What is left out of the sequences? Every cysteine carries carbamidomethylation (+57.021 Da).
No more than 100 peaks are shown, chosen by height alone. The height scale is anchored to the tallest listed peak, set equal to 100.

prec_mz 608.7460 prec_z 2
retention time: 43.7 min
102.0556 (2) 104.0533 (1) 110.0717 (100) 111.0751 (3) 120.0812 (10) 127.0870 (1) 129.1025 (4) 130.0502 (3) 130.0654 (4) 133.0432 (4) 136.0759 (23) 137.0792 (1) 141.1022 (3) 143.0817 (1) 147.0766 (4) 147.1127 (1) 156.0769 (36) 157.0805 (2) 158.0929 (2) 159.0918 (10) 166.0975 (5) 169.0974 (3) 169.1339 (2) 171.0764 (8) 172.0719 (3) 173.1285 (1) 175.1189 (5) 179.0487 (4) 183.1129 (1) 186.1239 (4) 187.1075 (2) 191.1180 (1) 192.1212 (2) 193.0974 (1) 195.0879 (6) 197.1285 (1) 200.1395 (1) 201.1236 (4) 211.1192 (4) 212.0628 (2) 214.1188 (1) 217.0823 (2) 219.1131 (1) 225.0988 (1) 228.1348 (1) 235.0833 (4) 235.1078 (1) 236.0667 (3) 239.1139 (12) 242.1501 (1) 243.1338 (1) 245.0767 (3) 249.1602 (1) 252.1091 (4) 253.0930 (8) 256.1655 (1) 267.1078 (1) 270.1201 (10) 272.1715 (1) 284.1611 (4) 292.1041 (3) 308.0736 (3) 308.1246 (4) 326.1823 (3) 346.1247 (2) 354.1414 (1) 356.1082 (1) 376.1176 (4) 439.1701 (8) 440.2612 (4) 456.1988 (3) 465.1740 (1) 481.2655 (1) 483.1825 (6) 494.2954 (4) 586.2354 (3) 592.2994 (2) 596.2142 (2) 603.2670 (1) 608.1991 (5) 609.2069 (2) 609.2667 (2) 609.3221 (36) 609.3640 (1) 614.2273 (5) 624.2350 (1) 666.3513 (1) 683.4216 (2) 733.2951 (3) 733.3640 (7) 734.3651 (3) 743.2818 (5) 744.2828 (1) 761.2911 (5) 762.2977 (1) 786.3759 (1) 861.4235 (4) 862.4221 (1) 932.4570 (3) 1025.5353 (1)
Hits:
1. HTDEMFWNH (99%)
Modified residues: none
Molecular formula: C54H69N15O16S
Theoretical neutral mass: 1215.4767 Da
Error: +0.6 ppm
Matched intensity: 53%
Bonds covered: 7 of 8
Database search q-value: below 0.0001
Source protein: 5'-nucleotidase (NT5E, P21589)
Location: 375-383
Termini: one end was not made by the enzyme
Matched peaks:
mz,ion
156.08,y1
270.12,y2
456.20,y3
603.27,y4
239.11,b2
354.14,b3
483.18,b4
614.23,b5
761.29,b6
252.11,y2-H2O
253.09,y2-NH3
439.17,y3-NH3
586.24,y4-NH3
465.17,b4-H2O
596.21,b5-H2O
743.28,b6-H2O
211.12,a2
733.30,a6
217.08,internal TD
245.08,internal DE
346.12,internal TDE
376.12,internal DEM
102.06,immonium E
104.05,immonium M
110.07,immonium H
120.08,immonium F
159.09,immonium W
111.08,immonium H 13C
157.08,y1 13C
744.28,b6-H2O 13C
762.30,b6 13C

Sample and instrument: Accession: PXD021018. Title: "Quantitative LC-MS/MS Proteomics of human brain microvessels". Species sampled: Homo sapiens. Sample conditions: material: brain microvessels; extract: tryptic peptides (FASP). Proteins were digested with trypsin. Acquired on Q Exactive HF with HCD.